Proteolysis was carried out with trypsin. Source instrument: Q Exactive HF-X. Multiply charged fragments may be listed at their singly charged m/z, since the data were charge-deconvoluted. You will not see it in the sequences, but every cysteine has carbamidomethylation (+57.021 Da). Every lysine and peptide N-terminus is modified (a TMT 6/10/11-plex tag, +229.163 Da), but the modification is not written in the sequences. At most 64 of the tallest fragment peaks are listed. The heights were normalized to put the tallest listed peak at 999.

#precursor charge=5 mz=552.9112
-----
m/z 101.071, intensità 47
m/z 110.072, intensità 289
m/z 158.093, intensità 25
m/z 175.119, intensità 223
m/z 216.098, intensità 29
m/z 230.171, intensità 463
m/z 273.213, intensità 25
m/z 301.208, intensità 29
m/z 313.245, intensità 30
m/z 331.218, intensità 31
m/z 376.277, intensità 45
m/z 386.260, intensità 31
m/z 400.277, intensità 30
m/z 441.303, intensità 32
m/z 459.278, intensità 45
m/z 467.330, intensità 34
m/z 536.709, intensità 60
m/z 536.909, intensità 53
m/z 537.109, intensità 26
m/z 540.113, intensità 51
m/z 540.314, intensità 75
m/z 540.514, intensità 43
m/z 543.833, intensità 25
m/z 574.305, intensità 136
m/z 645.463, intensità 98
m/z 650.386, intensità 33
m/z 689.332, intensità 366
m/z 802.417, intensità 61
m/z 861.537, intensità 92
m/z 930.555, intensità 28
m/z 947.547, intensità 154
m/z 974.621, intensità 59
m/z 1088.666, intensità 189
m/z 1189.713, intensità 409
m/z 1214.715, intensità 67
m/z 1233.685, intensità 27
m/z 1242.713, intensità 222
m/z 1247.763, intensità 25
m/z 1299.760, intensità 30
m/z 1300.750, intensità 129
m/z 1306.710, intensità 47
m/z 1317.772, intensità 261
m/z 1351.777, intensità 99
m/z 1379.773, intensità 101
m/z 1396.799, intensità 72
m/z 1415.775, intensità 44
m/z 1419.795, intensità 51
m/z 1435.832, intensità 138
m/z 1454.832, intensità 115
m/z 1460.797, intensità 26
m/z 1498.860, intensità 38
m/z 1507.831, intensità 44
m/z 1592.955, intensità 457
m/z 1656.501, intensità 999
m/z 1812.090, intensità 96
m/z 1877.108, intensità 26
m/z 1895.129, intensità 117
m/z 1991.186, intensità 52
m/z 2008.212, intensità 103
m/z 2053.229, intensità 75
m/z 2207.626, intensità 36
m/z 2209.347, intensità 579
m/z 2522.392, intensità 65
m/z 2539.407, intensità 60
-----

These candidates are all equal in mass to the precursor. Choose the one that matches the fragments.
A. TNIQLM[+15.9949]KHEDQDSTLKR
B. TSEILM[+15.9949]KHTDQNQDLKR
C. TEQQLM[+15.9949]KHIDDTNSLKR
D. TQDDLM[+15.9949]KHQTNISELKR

It is D, TQDDLM[+15.9949]KHQTNISELKR.

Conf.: almost certain, 99%
Labelled peaks: 230.171 (cleaved tag) | 1189.713 (y8) | 689.332 (b4) | 110.072 (immonium H) | 1317.772 (y9) | 175.119 (y1) | 1242.713 (b7-CH4SO) | 1088.666 (y7) | 574.305 (b3) | 1300.750 (y9-NH3) | 1895.129 (y12-CH4SO) | 1454.832 (y10) | 2008.212 (y13-CH4SO) | 1379.773 (b8-CH4SO) | 645.463 (y3) | 1812.090 (y11) | 861.537 (y5) | 540.314 (prec-CH4SO⁵⁺ 13C) | 802.417 (b5) | 974.621 (y6) | 540.113 (prec-CH4SO⁵⁺) | 1306.710 (b7) | 101.071 (immonium Q) | 459.278 (b2) | 1507.831 (b9-CH4SO) | 540.514 (prec-CH4SO⁵⁺ 13C2) | 650.386 (y9-H2O²⁺) | 331.218 (b1) | 1299.760 (y9-H2O) | 158.093 (y1-NH3)